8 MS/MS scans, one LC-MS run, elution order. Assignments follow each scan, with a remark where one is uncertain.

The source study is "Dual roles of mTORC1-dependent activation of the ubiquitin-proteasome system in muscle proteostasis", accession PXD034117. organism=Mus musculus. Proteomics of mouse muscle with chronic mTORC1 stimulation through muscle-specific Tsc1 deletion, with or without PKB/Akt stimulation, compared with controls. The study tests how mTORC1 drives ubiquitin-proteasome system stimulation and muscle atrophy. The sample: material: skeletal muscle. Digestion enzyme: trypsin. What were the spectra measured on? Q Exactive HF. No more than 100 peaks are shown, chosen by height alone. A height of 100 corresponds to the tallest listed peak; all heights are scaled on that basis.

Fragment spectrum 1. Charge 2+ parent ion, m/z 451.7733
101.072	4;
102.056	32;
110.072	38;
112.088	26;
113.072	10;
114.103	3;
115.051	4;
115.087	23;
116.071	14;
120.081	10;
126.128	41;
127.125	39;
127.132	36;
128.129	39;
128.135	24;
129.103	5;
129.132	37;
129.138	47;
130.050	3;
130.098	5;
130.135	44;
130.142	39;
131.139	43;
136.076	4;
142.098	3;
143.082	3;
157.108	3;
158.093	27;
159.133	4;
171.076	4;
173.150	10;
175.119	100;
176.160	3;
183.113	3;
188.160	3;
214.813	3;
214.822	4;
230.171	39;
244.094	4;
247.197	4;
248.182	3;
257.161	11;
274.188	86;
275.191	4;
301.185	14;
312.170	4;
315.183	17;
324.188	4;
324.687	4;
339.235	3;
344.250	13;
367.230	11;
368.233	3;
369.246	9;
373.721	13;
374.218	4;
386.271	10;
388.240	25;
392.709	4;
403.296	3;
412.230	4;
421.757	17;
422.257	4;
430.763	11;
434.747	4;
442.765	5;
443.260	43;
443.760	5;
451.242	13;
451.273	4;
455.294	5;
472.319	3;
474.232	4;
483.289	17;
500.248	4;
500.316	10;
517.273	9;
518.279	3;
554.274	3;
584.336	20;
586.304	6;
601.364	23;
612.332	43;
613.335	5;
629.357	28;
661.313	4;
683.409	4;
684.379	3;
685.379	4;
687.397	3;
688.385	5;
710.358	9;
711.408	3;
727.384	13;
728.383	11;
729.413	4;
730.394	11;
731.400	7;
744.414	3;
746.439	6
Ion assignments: none
Peptide: unassigned

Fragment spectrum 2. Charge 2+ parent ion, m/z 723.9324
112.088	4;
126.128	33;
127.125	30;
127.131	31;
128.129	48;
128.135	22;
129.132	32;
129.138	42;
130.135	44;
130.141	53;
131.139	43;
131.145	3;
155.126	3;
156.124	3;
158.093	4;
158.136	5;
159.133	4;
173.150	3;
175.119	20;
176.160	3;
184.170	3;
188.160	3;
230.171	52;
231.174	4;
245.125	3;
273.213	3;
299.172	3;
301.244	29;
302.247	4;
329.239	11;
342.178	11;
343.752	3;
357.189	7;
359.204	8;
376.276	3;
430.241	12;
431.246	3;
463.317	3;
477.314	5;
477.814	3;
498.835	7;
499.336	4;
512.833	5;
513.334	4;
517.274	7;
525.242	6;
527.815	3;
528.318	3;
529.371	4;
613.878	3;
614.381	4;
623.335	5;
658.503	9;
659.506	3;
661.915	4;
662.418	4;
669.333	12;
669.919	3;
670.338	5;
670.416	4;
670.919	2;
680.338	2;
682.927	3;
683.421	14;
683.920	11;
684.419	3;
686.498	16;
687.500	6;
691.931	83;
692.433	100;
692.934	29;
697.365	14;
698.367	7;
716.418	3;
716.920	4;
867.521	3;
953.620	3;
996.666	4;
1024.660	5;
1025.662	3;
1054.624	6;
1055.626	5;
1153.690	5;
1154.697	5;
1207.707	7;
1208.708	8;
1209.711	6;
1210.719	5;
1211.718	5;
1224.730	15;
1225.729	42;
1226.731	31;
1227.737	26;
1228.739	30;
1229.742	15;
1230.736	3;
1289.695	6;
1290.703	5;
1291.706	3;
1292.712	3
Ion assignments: 175.119 [y1], 359.204 [y3], 430.241 [y4], 517.274 [y5], 329.239 [b1], 686.498 [b2], 158.093 [y1-NH3], 245.125 [y2-NH3], 342.178 [y3-NH3], 697.365 [y7-CH4SO], 1054.624 [y8-CH4SO], 953.620 [b5-CH4SO], 1024.660 [b6-CH4SO], 301.244 [a1], 658.503 [a2], 691.931 [p-CH4SO^2], 112.088 [immonium R-NH3], 230.171 [tag ion], 126.128 [reporter], 127.125 [reporter], 127.131 [reporter], 128.129 [reporter], 128.135 [reporter], 129.132 [reporter], 129.138 [reporter], 130.135 [reporter], 130.141 [reporter], 131.139 [reporter], 131.145 [reporter], 231.174 [tag ion+i], 302.247 [a1+i], 431.246 [y4+i], 659.506 [a2+i], 687.500 [b2+i], 692.433 [p-CH4SO^2+i], 692.934 [p-CH4SO^2+2i], 698.367 [y7-CH4SO+i], 1025.662 [b6-CH4SO+i], 1055.626 [y8-CH4SO+i]
Peptide: (tmt)-VK(tmt)PM(ox)SAPSR
Est. probability: 99%
Next best: none in contention
Precursor error: +5.0 ppm | Explained intensity: 67% | Backbone bonds with an ion: 6 of 8 | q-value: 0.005 | Protein's organism: Mus musculus

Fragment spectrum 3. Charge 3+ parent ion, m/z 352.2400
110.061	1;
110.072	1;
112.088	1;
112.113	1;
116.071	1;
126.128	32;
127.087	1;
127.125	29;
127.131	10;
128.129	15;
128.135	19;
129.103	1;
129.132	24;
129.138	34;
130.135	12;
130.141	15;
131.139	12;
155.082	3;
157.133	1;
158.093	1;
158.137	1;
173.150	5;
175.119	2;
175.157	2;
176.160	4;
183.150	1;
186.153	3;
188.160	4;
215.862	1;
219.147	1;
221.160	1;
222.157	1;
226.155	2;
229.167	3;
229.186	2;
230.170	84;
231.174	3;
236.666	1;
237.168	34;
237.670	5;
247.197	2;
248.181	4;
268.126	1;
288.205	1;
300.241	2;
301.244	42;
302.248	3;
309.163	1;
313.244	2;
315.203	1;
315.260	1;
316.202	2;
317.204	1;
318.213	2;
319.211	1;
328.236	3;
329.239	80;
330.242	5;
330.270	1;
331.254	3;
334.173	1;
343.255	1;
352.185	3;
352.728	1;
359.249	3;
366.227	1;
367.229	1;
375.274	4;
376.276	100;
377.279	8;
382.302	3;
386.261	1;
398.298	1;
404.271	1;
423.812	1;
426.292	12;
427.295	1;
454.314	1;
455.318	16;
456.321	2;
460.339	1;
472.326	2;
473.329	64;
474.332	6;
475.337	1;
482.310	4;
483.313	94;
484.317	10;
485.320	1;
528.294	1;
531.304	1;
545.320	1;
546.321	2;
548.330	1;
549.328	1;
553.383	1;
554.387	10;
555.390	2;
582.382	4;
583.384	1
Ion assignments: none
Peptide: unknown

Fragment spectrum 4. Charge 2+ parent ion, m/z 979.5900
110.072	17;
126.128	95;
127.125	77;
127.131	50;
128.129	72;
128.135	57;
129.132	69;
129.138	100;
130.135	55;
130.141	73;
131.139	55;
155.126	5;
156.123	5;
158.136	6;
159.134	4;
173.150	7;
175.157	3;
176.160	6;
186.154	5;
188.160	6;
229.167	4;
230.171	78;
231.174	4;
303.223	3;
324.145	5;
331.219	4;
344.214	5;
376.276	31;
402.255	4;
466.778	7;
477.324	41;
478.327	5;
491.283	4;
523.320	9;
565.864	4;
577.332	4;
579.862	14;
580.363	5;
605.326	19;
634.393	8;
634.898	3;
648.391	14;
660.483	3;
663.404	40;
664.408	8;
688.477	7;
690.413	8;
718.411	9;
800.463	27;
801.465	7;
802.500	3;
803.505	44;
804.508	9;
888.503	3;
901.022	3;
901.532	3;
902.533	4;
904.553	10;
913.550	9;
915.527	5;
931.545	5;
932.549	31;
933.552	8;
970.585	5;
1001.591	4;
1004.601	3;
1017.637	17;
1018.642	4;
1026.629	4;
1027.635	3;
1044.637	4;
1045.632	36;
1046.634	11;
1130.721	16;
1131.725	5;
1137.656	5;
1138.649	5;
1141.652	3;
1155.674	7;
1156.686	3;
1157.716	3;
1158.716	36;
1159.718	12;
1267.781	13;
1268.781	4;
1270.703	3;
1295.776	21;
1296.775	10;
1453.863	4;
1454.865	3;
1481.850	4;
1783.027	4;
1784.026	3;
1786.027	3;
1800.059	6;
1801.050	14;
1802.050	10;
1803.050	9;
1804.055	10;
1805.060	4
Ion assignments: 376.276 [y1], 477.324 [y2], 663.404 [y3], 800.463 [y4], 913.550 [y5], 1026.629 [y6], 1155.674 [y7], 1270.703 [y8], 331.219 [b1], 688.477 [b2], 803.505 [b3], 932.549 [b4], 1045.632 [b5], 523.320 [b5^2], 1158.716 [b6], 579.862 [b6^2], 1295.776 [b7], 648.391 [b7^2], 1481.850 [b8], 1137.656 [y7-H2O], 915.527 [b4-NH3], 303.223 [a1], 660.483 [a2], 904.553 [a4], 1017.637 [a5], 1130.721 [a6], 1267.781 [a7], 1453.863 [a8], 970.585 [p-H2O^2], 324.145 [internal HW], 110.072 [immonium H], 230.171 [tag ion], 126.128 [reporter], 127.125 [reporter], 127.131 [reporter], 128.129 [reporter], 128.135 [reporter], 129.132 [reporter], 129.138 [reporter], 130.135 [reporter], 130.141 [reporter], 131.139 [reporter], 231.174 [tag ion+i], 478.327 [y2+i], 580.363 [b6^2+i], 664.408 [y3+i], 801.465 [y4+i], 804.508 [b3+i], 933.552 [b4+i], 1018.642 [a5+i], 1027.635 [y6+i], 1046.634 [b5+i], 1131.725 [a6+i], 1156.686 [y7+i], 1159.718 [b6+i], 1268.781 [a7+i], 1296.775 [b7+i], 1454.865 [a8+i]
Peptide: (tmt)-TK(tmt)DELLHWTK(tmt)
Est. probability: 99%
Next best: none in contention
Precursor error: +2.5 ppm | Explained intensity: 85% | Backbone bonds with an ion: 9 of 9 | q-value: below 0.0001 | Protein's organism: Mus musculus

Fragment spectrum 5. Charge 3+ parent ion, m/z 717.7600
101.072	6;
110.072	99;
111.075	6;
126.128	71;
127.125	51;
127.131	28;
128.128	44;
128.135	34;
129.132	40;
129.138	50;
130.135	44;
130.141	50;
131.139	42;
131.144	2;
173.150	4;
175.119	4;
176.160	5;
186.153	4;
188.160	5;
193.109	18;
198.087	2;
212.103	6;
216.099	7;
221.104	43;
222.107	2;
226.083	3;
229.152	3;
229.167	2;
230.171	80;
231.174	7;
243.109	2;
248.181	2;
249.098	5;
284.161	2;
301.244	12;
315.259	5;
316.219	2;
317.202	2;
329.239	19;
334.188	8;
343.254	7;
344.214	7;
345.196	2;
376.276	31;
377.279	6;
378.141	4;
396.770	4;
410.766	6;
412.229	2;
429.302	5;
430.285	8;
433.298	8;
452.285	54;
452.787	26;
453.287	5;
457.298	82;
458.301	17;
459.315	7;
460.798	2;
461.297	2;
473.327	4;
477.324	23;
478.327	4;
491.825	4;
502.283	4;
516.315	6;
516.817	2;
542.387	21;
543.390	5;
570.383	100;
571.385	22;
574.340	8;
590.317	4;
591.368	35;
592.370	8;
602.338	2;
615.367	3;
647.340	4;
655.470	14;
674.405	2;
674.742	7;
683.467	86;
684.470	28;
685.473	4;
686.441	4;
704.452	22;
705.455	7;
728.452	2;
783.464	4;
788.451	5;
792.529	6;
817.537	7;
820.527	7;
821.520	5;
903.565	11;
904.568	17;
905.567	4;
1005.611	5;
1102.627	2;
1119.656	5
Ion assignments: none
Peptide: not identified

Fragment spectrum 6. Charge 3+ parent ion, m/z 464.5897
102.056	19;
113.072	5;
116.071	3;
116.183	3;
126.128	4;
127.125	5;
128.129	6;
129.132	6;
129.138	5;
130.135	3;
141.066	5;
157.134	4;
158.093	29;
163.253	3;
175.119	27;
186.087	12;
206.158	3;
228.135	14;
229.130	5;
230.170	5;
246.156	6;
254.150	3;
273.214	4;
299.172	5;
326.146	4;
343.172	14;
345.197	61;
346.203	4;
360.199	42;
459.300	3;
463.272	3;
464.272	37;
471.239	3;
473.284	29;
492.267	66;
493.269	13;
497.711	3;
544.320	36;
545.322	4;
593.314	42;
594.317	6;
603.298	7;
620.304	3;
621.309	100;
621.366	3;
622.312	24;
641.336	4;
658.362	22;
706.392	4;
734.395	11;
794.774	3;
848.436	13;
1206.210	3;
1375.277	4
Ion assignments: 175.119 [y1], 246.156 [y2], 360.199 [y3], 473.284 [y4], 544.320 [y5], 658.362 [y6], 345.197 [b1], 492.267 [b2], 621.309 [b3], 734.395 [b4], 848.436 [b5], 158.093 [y1-NH3], 229.130 [y2-NH3], 343.172 [y3-NH3], 641.336 [y6-NH3], 603.298 [b3-H2O], 593.314 [a3], 186.087 [internal NA], 228.135 [internal LN], 299.172 [internal LNA], 102.056 [immonium E], 230.170 [tag ion], 126.128 [reporter], 127.125 [reporter], 128.129 [reporter], 129.132 [reporter], 129.138 [reporter], 130.135 [reporter], 346.203 [b1+i], 493.269 [b2+i], 545.322 [y5+i], 594.317 [a3+i], 622.312 [b3+i]
Peptide: (tmt)-DFELNALNAR
Est. probability: 99%
Next best: none in contention
Precursor error: +4.7 ppm | Explained intensity: 86% | Backbone bonds with an ion: 9 of 9 | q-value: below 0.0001 | Protein's organism: Mus musculus

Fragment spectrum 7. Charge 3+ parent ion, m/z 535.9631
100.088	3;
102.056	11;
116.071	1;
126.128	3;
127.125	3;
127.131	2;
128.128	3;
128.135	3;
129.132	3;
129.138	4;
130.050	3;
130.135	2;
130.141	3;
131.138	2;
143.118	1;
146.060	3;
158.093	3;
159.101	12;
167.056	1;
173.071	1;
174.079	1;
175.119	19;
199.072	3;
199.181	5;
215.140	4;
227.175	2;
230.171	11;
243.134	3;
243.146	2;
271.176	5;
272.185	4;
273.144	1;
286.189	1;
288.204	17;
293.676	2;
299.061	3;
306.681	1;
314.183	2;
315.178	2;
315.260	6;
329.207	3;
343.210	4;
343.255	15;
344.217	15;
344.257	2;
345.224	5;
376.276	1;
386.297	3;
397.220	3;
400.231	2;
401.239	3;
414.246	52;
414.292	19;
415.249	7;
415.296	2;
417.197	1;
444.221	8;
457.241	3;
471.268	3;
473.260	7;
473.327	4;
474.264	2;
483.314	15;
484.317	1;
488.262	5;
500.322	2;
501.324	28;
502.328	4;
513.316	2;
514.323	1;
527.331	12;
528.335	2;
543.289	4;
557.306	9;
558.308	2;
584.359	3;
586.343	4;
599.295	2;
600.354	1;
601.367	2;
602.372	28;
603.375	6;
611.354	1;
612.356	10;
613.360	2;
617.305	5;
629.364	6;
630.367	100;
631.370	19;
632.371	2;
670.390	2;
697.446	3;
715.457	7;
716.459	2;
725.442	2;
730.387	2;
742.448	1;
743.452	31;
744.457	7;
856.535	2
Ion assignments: none
Peptide: unknown

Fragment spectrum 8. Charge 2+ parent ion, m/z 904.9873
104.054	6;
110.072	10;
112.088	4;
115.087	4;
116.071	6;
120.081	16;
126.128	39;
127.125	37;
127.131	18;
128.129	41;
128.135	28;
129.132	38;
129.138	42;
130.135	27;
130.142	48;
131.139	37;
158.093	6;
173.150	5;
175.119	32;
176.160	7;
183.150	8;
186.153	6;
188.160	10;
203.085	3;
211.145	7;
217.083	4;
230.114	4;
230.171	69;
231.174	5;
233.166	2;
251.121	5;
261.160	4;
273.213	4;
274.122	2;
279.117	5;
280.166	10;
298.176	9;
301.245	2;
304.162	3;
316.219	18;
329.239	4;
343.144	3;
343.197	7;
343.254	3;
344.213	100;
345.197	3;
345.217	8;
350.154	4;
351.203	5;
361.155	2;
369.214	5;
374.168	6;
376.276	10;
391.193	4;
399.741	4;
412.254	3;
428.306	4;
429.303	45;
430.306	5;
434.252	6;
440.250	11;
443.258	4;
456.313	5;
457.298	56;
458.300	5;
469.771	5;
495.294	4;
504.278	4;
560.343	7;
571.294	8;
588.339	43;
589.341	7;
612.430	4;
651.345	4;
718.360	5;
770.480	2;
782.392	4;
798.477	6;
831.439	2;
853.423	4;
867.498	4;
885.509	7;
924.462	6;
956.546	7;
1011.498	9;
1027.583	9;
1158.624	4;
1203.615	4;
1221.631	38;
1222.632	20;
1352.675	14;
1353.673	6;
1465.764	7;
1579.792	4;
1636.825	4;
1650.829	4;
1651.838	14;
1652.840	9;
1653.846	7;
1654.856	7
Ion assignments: 175.119 [y1], 304.162 [y2], 391.193 [y3], 504.278 [y4], 651.345 [y5], 782.392 [y6], 853.423 [y7], 924.462 [y8], 1011.498 [y9], 1221.631 [y11], 1352.675 [y12], 1465.764 [y13], 344.213 [b1], 457.298 [b2], 588.339 [b3], 798.477 [b5], 885.509 [b6], 956.546 [b7], 1027.583 [b8], 1158.624 [b9], 158.093 [y1-NH3], 374.168 [y3-NH3], 1203.615 [y11-H2O], 867.498 [b6-H2O], 316.219 [a1], 429.303 [a2], 560.343 [a3], 770.480 [a5], 183.150 [internal PL-CO], 203.085 [internal AM], 211.145 [internal PL], 217.083 [internal SE], 230.114 [internal SAA], 233.166 [internal FL-CO], 251.121 [internal MF-CO], 261.160 [internal FL], 274.122 [internal AAM], 279.117 [internal MF], 280.166 [internal PLS-H2O], 298.176 [internal PLS], 343.197 [internal LSAA], 350.154 [internal AMF], 361.155 [internal SAAM], 369.214 [internal PLSA], 440.250 [internal PLSAA], 571.294 [internal PLSAAM], 104.054 [immonium M], 112.088 [immonium R-NH3], 120.081 [immonium F], 230.171 [tag ion], 126.128 [reporter], 127.125 [reporter], 127.131 [reporter], 128.129 [reporter], 128.135 [reporter], 129.132 [reporter], 129.138 [reporter], 130.135 [reporter], 130.142 [reporter], 131.139 [reporter], 231.174 [tag ion+i], 345.217 [b1+i], 430.306 [a2+i], 458.300 [b2+i], 589.341 [b3+i], 1222.632 [y11+i], 1353.673 [y12+i]
Peptide: (tmt)-NIMPLSAAMFLSER
Est. probability: 99%
Next best: none in contention
Precursor error: +4.0 ppm | Explained intensity: 86% | Backbone bonds with an ion: 12 of 13 | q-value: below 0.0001 | Protein's organism: Mus musculus